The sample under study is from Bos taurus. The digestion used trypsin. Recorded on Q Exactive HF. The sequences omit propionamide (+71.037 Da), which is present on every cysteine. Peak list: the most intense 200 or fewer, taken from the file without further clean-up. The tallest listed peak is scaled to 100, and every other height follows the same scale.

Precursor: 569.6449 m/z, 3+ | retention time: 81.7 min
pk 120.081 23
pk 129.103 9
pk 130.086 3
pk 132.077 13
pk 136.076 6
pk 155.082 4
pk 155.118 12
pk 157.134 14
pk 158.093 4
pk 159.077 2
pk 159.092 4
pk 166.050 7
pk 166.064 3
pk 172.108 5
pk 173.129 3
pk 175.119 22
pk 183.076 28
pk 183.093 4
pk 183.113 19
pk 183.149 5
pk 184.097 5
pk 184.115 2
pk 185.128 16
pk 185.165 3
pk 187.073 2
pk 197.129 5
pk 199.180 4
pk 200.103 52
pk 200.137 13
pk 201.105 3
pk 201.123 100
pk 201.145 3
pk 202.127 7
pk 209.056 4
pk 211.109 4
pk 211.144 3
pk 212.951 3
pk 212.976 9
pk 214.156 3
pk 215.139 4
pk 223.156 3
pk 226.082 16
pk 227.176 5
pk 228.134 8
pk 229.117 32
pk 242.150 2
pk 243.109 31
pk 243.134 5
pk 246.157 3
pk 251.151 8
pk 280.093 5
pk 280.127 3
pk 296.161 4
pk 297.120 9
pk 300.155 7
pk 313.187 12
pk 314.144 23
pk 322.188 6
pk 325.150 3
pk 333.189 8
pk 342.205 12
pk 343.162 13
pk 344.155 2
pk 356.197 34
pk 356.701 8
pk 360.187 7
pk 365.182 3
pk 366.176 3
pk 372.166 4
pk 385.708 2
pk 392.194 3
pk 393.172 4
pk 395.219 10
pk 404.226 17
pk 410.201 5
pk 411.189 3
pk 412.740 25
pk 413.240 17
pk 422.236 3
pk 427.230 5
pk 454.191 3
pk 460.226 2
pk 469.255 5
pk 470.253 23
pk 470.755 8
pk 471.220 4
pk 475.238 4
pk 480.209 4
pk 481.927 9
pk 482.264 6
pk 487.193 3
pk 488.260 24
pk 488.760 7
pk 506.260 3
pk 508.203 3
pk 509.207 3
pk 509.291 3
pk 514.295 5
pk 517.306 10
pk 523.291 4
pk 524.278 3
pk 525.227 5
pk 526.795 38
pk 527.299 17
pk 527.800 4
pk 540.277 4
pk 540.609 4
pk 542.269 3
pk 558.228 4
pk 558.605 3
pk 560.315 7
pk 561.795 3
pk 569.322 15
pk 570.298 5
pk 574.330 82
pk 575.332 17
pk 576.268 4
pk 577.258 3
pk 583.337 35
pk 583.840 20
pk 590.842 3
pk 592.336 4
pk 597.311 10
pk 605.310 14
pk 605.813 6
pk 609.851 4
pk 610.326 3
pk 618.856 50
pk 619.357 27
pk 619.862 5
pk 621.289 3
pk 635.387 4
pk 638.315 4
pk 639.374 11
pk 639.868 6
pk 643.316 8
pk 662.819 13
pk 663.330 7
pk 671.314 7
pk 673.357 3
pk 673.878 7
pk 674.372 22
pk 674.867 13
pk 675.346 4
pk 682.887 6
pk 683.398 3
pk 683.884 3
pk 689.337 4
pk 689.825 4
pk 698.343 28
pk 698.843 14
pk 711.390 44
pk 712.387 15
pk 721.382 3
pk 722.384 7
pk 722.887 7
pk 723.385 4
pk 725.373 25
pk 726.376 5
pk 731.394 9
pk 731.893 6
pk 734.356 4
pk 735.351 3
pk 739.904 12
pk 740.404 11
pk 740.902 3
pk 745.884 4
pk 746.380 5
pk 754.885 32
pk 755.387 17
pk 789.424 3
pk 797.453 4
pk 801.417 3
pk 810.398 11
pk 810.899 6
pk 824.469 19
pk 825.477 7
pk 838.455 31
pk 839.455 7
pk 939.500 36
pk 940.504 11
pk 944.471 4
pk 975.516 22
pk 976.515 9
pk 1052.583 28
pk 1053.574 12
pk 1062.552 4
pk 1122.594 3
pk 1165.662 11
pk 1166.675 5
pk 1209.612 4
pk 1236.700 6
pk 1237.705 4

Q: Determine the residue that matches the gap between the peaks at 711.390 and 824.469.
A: For a gap of 113.079, the match is leucine or isoleucine (L/I), with residue mass 113.084.

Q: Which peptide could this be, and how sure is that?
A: N(+0.98)LNQALLDLHGLASAR
P(correct): 0.95
Next best: nothing close

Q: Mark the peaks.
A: AL-CO internal = 157.134, y1-NH3+ = 158.093, AS internal = 159.077, QA-CO internal = 172.108, y1+ = 175.119, AL internal = 185.128, LL-CO internal = 199.180, QA internal = 200.103, LN-CO internal = 200.137, QA internal isotope = 201.105, a2+ = 201.123, a2+ isotope = 202.127, b2-H2O+ = 211.109, LH-CO internal = 223.156, LL internal = 227.176, LN internal = 228.134, b2+ = 229.117, GLA internal = 242.150, NQ internal = 243.109, y2+ = 246.157, LH internal = 251.151, QAL internal = 313.187, NQA internal = 314.144, b3-H2O+ = 325.150, y3+ = 333.189, LLD internal = 342.205, b3+ = 343.162, y7++ = 356.197, y7++ isotope = 356.701, DLH internal = 366.176, y4+ = 404.226, y8++ = 412.740, ALLD internal = 413.240, LNQA internal = 427.230, b4-NH3+ = 454.191, y9++ = 470.253, y9++ isotope = 470.755, b4+ = 471.220, y5+ = 517.306, b5-NH3+ = 525.227, y10++ = 526.795, y10++ isotope = 527.299, y10++ 2nd isotope = 527.800, y6+ = 574.330, y6+ isotope = 575.332, y11++ = 583.337, y11++ isotope = 583.840, y12-H2O++ = 609.851, y12++ = 618.856, y12++ isotope = 619.357, y12++ 2nd isotope = 619.862, b6-NH3+ = 638.315, y13-H2O++ = 673.878, y13-NH3++ = 674.372, y13-NH3++ isotope = 674.867, y13++ = 682.887, y7+ = 711.390, y7+ isotope = 712.387, b14-H2O++ = 722.384, b14-H2O++ isotope = 722.887, b14-H2O++ 2nd isotope = 723.385, b14++ = 731.394, b14++ isotope = 731.893, y14++ = 739.904, y14++ isotope = 740.404, y14++ 2nd isotope = 740.902, y8+ = 824.469, y8+ isotope = 825.477, y9+ = 939.500, y9+ isotope = 940.504, y10+ = 1052.583, y11+ = 1165.662, y11+ isotope = 1166.675, y12+ = 1236.700, y12+ isotope = 1237.705

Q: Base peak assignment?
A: m/z 201.123, ion a2+, the first 2 residues (NL), charge 1+, minus CO.

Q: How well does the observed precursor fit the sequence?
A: Theoretical m/z 569.6443; mass error +1.0 ppm.

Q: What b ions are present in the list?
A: b2, b3, b4 and b14.

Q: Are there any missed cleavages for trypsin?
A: Missed sites: 0.